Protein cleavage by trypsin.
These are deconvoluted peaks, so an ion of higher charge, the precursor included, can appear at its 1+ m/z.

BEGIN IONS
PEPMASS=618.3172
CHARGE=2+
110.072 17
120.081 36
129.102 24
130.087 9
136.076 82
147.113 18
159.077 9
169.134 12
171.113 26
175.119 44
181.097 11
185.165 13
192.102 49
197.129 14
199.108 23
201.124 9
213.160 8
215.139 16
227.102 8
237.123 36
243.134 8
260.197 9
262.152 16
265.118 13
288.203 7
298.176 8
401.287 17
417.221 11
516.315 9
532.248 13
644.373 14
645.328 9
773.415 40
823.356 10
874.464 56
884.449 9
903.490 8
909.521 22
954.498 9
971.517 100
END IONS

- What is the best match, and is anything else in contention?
  YTPTEQDILR [secure]

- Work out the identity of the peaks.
  136.076: imm. Y; 171.113: int. TP-CO; 175.119: y1+; 181.097: int. TP-H2O; 199.108: int. TP; 237.123: a2+; 265.118: b2+; 288.203: y2+; 401.287: y3+; 516.315: y4+; 644.373: y5+; 773.415: y6+; 874.464: y7+; 954.498: y8-NH3+; 971.517: y8+

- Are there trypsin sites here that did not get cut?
  There are none.

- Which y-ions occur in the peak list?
  y1, y2, y3, y4, y5, y6, y7 and y8.

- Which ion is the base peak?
  What appears at m/z 971.517 is y8+, namely the last 8 residues (PTEQDILR), charge 1+.

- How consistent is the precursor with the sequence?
  Compared with the calculated m/z (618.3170), the error amounts to +0.4 ppm.